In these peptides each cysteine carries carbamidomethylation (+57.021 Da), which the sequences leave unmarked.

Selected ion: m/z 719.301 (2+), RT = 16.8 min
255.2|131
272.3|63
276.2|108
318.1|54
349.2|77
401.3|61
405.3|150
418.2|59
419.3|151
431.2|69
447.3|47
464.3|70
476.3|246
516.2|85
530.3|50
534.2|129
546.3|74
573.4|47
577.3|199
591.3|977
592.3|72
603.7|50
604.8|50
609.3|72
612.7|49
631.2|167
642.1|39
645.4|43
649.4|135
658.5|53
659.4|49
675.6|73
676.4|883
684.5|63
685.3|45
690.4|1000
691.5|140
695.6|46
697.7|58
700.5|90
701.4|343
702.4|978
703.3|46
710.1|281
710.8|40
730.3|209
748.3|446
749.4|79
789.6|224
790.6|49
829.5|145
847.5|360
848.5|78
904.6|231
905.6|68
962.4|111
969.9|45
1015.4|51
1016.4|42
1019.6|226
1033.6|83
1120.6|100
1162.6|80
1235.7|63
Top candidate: SDDTDDVVDAETR
Reliability: 99%
Chemical formula: C55H88N16O29
Intensity explained: 58%
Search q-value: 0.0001
Source protein: RNA helicase (Tb04.2H8.840, Q583X9)
Observed mass: 1436.587 Da
Interpreted peaks: 276.2 (y2) | 318.1 (b3) | 401.3 (b4-H2O) | 405.3 (y3) | 419.3 (b4) | 476.3 (y4) | 516.2 (b5-H2O) | 534.2 (b5) | 573.4 (y5-H2O) | 591.3 (y5) | 592.3 (y5 M+1) | 631.2 (b6-H2O) | 649.4 (b6) | 690.4 (y6) | 691.5 (y6 M+1) | 730.3 (b7-H2O) | 748.3 (b7) | 749.4 (b7 M+1) | 789.6 (y7) | 790.6 (y7 M+1) | 829.5 (b8-H2O) | 847.5 (b8) | 848.5 (b8 M+1) | 904.6 (y8) | 905.6 (y8 M+1) | 962.4 (b9) | 1019.6 (y9) | 1033.6 (b10) | 1120.6 (y10) | 1162.6 (b11) | 1235.7 (y11)

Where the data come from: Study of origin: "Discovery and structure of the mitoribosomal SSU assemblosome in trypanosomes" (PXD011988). Taxon: Trypanosoma brucei brucei TREU927. The sample: strain: TREU927; material: affinity-purified mitoribosomal small subunit assembly intermediate. Peptides were generated by digestion with trypsin. Analysis was carried out on LTQ Orbitrap Elite. Fragment tolerance: 0.5 m/z.